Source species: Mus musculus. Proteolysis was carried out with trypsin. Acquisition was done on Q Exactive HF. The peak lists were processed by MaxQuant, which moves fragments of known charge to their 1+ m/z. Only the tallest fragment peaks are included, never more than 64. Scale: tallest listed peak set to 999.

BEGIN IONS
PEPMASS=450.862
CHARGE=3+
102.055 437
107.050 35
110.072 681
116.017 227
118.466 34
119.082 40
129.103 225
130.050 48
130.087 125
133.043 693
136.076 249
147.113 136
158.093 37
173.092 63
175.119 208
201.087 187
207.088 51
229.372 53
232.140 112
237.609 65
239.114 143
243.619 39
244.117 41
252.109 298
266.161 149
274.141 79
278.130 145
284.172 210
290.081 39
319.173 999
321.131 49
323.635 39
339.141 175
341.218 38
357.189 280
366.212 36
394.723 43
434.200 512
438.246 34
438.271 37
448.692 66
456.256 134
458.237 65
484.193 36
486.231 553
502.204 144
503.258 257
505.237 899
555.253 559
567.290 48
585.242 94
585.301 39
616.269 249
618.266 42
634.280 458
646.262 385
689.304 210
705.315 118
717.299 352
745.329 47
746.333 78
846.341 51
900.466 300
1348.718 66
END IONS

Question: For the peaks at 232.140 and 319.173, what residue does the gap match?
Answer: Observed difference: 87.033. Matching residue: serine (S). Residue mass: 87.032.

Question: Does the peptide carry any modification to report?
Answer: Yes. Modification(s): carbamidomethylation on C5.

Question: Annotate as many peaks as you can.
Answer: 102.055 imm(E); 133.043 imm(C(cam)); 158.093 y1-NH3; 173.092 int. EA-CO; 175.119 y1; 201.087 int. EA; 232.140 y2; 243.619 b4++; 244.117 y5-H2O++; 290.081 int. EC[Carbamidomethyl]; 319.173 y3; 323.635 b5++; 357.189 b3; 434.200 y4; 458.237 a4; 486.231 b4; 505.237 y5; 616.269 y6-H2O; 618.266 a5; 634.280 y6; 646.262 b5; 689.304 a6; 705.315 y7; 717.299 b6; 846.341 b7

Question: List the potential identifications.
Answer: REAEC[Carbamidomethyl]AEADSGR
How sure: firm, 99%

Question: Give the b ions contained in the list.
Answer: b3, b4, b5, b6 and b7.

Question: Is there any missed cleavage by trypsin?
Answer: Missed cleavages: 1; C-terminal to R1.

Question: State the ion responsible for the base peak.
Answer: That's y3 at m/z 319.173, in other words the last 3 residues (SGR), charge 1+.